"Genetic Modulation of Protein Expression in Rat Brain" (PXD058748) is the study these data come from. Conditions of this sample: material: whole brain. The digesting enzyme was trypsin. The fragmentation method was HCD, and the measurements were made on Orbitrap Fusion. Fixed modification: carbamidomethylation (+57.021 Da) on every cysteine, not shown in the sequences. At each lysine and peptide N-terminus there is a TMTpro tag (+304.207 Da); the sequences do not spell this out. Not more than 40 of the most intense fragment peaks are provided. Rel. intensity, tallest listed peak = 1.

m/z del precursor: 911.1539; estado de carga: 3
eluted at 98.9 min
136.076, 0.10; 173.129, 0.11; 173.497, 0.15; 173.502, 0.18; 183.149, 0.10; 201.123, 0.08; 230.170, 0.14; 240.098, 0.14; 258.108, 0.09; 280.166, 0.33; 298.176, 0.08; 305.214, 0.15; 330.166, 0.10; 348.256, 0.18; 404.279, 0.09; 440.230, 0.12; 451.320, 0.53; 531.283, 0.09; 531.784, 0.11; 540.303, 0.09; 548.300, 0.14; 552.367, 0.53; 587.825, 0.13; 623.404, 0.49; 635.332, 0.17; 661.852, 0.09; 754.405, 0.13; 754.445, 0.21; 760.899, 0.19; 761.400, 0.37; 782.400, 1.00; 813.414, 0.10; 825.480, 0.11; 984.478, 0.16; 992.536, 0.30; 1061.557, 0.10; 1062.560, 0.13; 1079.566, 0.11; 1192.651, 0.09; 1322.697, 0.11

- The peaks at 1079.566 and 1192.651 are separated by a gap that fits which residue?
  Gap 113.085: leucine or isoleucine (L/I), residue mass 113.084.

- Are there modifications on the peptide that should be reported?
  No, nothing to report.

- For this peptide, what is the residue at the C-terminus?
  Lysine, written K.

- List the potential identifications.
  QDSFPISLEQAVTDAAMATK - 0.99

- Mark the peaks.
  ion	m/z
y1	451.320
y2	552.367
y3	623.404
y4	754.445
y5	825.480
b2	548.300
b3	635.332
b4	782.400
b6	992.536
b7	1079.566
b8	1192.651
y12-H2O^2	761.400
b7-H2O	1061.557
a4	754.405
int IS-CO	173.129
int IS	201.123
int EQ-H2O	240.098
int EQ	258.108
int PIS-H2O	280.166
int PIS	298.176
int SLE	330.166
int PISLE	540.303
whole tag	305.214
b7-H2O+i	1062.560

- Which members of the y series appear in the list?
  y1, y2, y3, y4 and y5.